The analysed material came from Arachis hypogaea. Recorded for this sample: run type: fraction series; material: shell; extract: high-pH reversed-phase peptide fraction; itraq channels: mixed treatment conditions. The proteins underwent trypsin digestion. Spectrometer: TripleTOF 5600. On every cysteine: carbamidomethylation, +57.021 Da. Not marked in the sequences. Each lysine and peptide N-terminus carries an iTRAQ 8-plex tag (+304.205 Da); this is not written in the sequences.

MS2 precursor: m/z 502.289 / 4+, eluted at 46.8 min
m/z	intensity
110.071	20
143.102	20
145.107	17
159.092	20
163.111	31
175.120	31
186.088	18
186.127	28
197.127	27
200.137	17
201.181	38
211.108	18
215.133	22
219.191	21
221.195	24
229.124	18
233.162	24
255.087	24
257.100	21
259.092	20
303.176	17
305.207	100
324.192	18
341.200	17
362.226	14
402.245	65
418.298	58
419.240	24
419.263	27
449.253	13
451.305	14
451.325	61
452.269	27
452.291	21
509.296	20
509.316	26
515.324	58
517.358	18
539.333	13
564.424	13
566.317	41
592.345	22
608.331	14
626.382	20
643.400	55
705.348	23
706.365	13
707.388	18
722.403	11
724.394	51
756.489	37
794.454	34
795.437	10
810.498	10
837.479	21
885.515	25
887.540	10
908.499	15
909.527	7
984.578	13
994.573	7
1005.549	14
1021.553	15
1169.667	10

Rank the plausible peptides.
FGTNLANVELQLVQR (99%)

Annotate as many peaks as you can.
ion	m/z
y1	175.120
y2	303.176
y3	402.245
b2	509.296
y4	515.324
b3-H2O	592.345
y5	643.400
b4	724.394
b5	837.479
y7	885.515
b6	908.499
y8	984.578
b7-NH3	1005.549
y10	1169.667

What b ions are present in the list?
b2, b4, b5 and b6.

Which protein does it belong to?
Lipoxygenase (Ahy_B09g095305, A0A444XDE6), residues 802 to 816 (other genes whose proteins hold it: 1).